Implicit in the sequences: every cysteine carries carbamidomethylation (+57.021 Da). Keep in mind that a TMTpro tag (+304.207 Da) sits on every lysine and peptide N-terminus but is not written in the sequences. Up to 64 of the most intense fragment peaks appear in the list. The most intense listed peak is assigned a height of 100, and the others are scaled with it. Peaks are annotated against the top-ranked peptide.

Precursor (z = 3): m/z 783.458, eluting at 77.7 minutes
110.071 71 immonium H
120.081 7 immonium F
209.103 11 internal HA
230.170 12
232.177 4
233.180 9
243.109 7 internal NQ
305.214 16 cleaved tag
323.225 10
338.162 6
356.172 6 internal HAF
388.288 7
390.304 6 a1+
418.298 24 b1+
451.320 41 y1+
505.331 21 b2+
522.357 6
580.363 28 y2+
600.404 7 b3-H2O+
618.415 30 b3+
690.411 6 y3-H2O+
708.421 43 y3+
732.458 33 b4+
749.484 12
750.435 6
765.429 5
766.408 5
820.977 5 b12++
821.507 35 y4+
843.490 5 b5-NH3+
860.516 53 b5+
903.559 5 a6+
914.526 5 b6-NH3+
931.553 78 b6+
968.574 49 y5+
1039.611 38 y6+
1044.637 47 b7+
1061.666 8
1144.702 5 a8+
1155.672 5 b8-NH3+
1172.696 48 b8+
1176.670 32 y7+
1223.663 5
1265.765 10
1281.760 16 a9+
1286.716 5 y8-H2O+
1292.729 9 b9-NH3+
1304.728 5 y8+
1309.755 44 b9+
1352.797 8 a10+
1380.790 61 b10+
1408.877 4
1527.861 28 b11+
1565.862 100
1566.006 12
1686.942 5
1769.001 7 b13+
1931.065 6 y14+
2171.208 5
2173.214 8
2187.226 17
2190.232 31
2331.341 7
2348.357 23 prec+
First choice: ISINQALQHAFIQEK
Chance of being right: 0.99
Also possible: nothing close
Modifications: only the fixed ones; Formula: C94[13C]14H176N24[15N]4O29; Calculated monoisotopic mass: 2347.3509 Da; Neutral mass: 2347.352 Da

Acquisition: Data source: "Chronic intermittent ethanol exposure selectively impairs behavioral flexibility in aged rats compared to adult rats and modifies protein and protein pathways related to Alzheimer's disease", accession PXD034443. The sample analysed here came from Rattus norvegicus. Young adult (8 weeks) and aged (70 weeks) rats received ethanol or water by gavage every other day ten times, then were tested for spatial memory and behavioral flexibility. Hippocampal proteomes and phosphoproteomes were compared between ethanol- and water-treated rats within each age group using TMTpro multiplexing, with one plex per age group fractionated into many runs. Recorded for this sample: material: hippocampus; time: aged (70 weeks old at start); tmt mix: ethanol gavage and water gavage rats; fraction: 16. Proteolysis: trypsin. The mass spectrometer used for acquisition was Q Exactive HF.